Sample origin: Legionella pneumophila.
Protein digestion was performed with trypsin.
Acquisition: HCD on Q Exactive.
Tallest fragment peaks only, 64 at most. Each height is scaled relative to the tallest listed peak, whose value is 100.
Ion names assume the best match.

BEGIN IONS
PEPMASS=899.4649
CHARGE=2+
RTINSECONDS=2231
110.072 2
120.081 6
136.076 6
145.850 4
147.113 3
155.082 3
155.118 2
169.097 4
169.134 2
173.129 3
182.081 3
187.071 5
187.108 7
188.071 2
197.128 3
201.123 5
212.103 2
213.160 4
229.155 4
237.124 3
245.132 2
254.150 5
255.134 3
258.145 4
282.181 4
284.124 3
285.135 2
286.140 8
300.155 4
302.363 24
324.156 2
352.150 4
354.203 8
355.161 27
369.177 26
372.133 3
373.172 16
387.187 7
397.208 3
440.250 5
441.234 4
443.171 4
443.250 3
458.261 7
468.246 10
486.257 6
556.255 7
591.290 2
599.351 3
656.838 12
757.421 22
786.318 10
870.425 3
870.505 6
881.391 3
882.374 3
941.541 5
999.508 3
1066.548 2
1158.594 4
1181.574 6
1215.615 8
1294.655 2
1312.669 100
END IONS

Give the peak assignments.
443.250 = y4 | 599.351 = y5 +R | 757.421 = y7 +GT | 870.505 = y8 +I | 941.541 = y9 +A | 1158.594 = y11 +GC[Carbamidomethyl] | 1215.615 = y12 +G | 1312.669 = y13 +P | 656.838 = y13++ | 187.071 = b2 +AD | 286.140 = b3 +V | 373.172 = b4 +S | 486.257 = b5 +L | 1294.655 = y13-H2O | 355.161 = b4-H2O | 468.246 = b5-H2O | 258.145 = a3 | 458.261 = a5 | 155.082 = PG internal | 169.097 = VS-H2O internal | 169.134 = PV-CO internal | 173.129 = SL-CO internal | 187.108 = VS internal | 197.128 = PV internal | 201.123 = SL internal | 212.103 = PGG internal | 372.133 = PGGC[Carbamidomethyl] internal | 443.171 = PGGC[Carbamidomethyl]A internal | 556.255 = PGGC[Carbamidomethyl]AI internal

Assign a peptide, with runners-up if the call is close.
ADVSLPGGC[Carbamidomethyl]AIGTRPVDL
Probability: 0.99
Alternative assignments: none found

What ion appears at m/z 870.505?
The ion y8 accounts for m/z 870.505: the last 8 residues (IGTRPVDL), charge 1+.

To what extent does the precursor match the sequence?
Calc. m/z 899.4618, error +3.4 ppm.

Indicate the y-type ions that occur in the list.
y4, y5, y7, y8, y9, y11, y12 and y13.